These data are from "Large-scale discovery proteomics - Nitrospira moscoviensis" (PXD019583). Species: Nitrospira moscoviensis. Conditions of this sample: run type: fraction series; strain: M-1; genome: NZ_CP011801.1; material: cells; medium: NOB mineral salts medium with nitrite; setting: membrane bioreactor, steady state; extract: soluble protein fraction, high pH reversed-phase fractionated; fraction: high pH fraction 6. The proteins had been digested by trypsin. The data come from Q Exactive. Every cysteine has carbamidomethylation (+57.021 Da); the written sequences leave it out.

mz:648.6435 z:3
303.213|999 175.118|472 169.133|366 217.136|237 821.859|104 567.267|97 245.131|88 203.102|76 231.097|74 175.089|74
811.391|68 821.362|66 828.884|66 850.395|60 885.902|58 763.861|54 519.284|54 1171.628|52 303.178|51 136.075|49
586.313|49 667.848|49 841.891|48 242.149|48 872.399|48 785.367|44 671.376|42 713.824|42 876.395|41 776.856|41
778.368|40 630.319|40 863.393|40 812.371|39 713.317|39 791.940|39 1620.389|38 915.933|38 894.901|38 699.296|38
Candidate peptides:
1) IMTIAISHVEYETDKR and a calcium ion in place of two protons (+37.947 Da), position not fixed by the fragments: possible
Measured neutral mass: 1942.909 Da
Peak labels: 136.075 is imm Y, 175.118 is y1, 203.102 is ET-CO internal, 217.136 is a2, 231.097 is ET internal, 245.131 is b2, 303.213 is y2, 519.284 is y4, 567.267 is b10 2+, 630.319 is y5-H2O, 699.296 is y11-NH3 2+, 713.317 is b12 2+, 713.824 is b12 2+ M+1, 763.861 is b13 2+, 811.391 is y6, 812.371 is b14-H2O 2+, 821.362 is b14 2+, 821.859 is b14 2+ M+1, 841.891 is y14-NH3 2+, 850.395 is y14 2+, 876.395 is b15-H2O 2+, 915.933 is y15 2+